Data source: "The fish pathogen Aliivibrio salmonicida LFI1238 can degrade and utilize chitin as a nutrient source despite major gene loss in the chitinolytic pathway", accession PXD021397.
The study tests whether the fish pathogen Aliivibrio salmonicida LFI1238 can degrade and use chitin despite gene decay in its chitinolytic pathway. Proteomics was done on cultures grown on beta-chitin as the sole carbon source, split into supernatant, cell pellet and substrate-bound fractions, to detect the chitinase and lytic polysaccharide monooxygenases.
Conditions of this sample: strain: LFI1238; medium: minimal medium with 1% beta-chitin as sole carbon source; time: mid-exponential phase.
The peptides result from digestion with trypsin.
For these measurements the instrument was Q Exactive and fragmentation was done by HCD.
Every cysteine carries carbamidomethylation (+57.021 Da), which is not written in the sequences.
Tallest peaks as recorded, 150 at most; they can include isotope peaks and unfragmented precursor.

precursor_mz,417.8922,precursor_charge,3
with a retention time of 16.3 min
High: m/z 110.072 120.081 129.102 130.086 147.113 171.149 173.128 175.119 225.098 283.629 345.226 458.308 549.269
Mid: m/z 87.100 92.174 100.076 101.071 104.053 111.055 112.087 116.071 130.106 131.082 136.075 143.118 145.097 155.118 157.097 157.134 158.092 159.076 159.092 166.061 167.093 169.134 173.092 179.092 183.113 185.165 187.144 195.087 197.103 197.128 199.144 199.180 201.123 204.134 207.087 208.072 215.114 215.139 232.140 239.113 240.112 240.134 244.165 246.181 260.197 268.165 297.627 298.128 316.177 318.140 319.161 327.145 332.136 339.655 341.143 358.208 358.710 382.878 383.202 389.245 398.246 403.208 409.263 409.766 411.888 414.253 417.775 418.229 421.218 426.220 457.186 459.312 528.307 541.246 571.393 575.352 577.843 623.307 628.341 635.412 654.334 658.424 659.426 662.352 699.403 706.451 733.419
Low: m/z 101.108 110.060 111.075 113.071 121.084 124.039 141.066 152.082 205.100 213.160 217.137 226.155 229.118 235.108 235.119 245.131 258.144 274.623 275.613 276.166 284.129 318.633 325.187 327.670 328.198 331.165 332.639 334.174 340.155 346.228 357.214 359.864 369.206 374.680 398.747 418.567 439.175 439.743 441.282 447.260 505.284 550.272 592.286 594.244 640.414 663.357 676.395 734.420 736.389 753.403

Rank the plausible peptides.
SHMTHSILLGR (secure, 99%)

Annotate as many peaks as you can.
[(104.053, "imm. M"), (110.072, "imm. H"), (111.075, "imm. H iso1"), (112.087, "imm. R-NH3"), (158.092, "y1-NH3"), (175.119, "y1"), (197.103, "a2"), (207.087, "b2-H2O"), (215.114, "y2-NH3"), (225.098, "b2"), (232.140, "y2"), (297.627, "b5^2"), (298.128, "b5^2 iso1"), (328.198, "y3-NH3"), (332.136, "b6-H2O^2"), (332.639, "b6-H2O^2 iso1"), (341.143, "b6^2"), (345.226, "y3"), (346.228, "y3 iso1"), (389.245, "y7-H2O^2"), (398.246, "y7^2"), (398.747, "y7^2 iso1"), (411.888, "precursor-H2O^3"), (439.175, "b4-H2O"), (441.282, "y4-NH3"), (457.186, "b4"), (458.308, "y4"), (459.312, "y4 iso1"), (505.284, "y9-H2O^2"), (571.393, "y5"), (594.244, "b5"), (640.414, "y6-H2O"), (658.424, "y6"), (659.426, "y6 iso1")]
Another precursor seems to contribute: ASQLTVIDGHGR, charge 3, m/z 418.56; its peaks: b2 159.076, y4 426.220, y5 541.246, y6 654.334, y7 753.403